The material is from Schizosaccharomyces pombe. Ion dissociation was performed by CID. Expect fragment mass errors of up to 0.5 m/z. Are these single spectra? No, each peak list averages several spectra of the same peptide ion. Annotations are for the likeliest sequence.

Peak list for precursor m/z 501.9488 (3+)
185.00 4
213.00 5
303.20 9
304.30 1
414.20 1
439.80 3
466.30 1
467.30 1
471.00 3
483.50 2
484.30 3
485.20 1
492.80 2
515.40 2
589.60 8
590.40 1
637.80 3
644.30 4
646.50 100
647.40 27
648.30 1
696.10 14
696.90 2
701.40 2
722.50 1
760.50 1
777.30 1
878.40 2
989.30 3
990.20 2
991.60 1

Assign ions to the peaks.
303.20 → y2 +KR
515.40 → y4 +PD
878.40 → y7 +SYI
439.80 → y7++
991.60 → y8 +I
589.60 → y9++ +W
646.50 → y10++ +N
696.10 → y11++ +V
213.00 → b2 +IV
989.30 → b8
185.00 → a2
990.20 → b8 13C

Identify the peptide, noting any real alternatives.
{"IVNWISYIPDKR": 0.99}

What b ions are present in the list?
b2 and b8.

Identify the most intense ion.
The m/z 646.50 peak is y10++, meaning the last 10 residues (NWISYIPDKR), charge 2+.

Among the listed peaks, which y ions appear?
y2, y4, y7, y8, y9, y10 and y11.

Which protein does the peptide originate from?
Acetyl-CoA carboxylase (cut6, P78820), residues 1844 to 1855.